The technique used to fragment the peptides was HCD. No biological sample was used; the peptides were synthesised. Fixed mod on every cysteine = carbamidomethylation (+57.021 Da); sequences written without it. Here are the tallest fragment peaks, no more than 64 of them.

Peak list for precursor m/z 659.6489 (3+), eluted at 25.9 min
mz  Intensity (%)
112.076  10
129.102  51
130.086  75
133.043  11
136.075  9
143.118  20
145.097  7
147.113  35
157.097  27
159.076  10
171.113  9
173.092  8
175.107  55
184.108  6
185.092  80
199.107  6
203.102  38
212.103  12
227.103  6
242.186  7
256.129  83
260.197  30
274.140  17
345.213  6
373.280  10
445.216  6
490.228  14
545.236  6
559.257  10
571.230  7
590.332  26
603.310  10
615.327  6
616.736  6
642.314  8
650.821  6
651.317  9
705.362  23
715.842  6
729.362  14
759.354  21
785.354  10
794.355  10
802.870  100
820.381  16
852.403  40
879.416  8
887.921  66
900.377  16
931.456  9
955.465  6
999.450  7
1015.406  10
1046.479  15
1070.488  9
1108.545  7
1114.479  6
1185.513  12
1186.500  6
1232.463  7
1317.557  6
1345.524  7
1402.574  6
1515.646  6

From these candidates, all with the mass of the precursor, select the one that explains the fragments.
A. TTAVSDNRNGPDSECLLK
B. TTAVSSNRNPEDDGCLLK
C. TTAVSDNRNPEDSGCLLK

TTAVSSNRNPEDDGCLLK, candidate B. b and y ions matched to peaks: 9 for A, 15 for B and 10 for C.

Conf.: 99%
Annotation: 147.113: y1 +K | 260.197: y2 +L | 373.280: y3 +L | 590.332: y5 +GC | 705.362: y6 +D | 820.381: y7 +D | 1046.479: y9 +PE | 715.842: y12++ +NRN | 759.354: y13++ +S | 802.870: y14++ +S | 852.403: y15++ +V | 887.921: y16++ +A | 203.102: b2 +TT | 274.140: b3 +A | 931.456: b9 | 129.102: y1-H2O | 130.086: y1-NH3 | 242.186: y2-H2O | 794.355: y14-NH3++ | 879.416: y16-NH3++ | 185.092: b2-H2O | 256.129: b3-H2O | 175.107: a2 | 143.118: int AV-CO | 145.097: int TA-CO | 171.113: int AV | 173.092: int TA | 184.108: int NP-CO | 199.107: int PE-CO | 212.103: int NP | 227.103: int PE | 445.216: int SSNR | 133.043: immonium C(cam)